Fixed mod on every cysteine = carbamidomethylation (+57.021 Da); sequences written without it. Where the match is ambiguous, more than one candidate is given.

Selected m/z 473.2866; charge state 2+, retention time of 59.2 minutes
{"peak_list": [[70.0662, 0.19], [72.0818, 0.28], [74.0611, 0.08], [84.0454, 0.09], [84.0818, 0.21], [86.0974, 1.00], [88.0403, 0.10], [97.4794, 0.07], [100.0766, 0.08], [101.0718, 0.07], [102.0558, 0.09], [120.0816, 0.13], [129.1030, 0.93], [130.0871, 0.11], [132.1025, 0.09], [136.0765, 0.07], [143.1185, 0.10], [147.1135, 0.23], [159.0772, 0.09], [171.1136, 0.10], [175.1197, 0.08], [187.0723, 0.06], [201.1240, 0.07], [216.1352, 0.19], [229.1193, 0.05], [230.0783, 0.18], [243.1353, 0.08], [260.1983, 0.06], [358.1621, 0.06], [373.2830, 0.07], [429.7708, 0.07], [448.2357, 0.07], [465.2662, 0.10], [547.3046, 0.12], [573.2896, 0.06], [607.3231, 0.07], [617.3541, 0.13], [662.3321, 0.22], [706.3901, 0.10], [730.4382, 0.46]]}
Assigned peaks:
y1+ +K: 147.1135
y2+ +L: 260.1983
y3+ +L: 373.2830
y5+ +ED: 617.3541
y6+ +L: 730.4382
y7++ +K: 429.7708
b2+ +SK: 216.1352
b5+ +LED: 573.2896
y1-H2O+: 129.1030
y1-NH3+: 130.0871
LED internal: 358.1621
immonium E-H2O: 84.0454
immonium K-NH3: 84.0818
immonium L/I: 86.0974
immonium D: 88.0403
immonium E: 102.0558
Possible identities:
1. SKLEDLLK - 0.99
Modifications: none
Chemical formula: C42H76N10O14
Precursor mass error: +4.6 ppm
Intensity explained: 60%

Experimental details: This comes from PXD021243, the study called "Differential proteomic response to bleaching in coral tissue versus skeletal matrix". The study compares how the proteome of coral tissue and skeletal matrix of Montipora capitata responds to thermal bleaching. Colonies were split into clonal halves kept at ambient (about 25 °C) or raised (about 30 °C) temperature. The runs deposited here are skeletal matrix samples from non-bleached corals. Experimental condition: organism: Montipora capitata; material: skeletal matrix; treatment: non-bleached. Protein digestion was performed with trypsin. The fragmentation method was HCD, and the measurements were made on Q Exactive.